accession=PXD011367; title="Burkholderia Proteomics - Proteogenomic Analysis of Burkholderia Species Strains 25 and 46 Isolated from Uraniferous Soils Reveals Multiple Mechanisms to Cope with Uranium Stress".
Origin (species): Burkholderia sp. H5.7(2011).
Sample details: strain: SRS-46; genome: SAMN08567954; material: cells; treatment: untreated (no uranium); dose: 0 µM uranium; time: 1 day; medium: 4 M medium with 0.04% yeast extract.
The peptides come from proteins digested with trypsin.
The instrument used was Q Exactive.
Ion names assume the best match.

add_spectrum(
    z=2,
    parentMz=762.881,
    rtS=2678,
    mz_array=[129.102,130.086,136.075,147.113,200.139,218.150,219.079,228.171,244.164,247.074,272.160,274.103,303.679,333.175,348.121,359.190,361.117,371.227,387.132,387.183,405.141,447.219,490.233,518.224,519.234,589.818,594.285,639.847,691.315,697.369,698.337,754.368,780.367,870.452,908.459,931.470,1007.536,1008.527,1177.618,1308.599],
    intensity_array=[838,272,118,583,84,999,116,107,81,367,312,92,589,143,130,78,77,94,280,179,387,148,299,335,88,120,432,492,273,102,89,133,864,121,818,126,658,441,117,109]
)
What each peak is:
147.113 y1+ +K
218.150 y2+ +A
333.175 y3+ +D
447.219 y4+ +N
594.285 y5+ +F
780.367 y6+ +W
908.459 y7+ +K
1007.536 y8+ +V
1177.618 y10+ +GI
639.847 y11++ +T
247.074 b2+ +MD
348.121 b3+ +T
405.141 b4+ +G
518.224 b5+ +I
931.470 b8+ +VKW
129.102 y1-H2O+
130.086 y1-NH3+
200.139 y2-H2O+
387.132 b4-H2O+
219.079 a2+
490.233 a5+
754.368 parent-NH3++
228.171 internal VK
272.160 internal TGI
274.103 internal DTG
371.227 internal TGIV
Call: MDTGIVKWFNDAK - secure
Chemical formula: C69H105N17O20S
Share of listed intensity explained: 79%
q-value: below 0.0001
Residues whose order the peaks leave open: M1-D2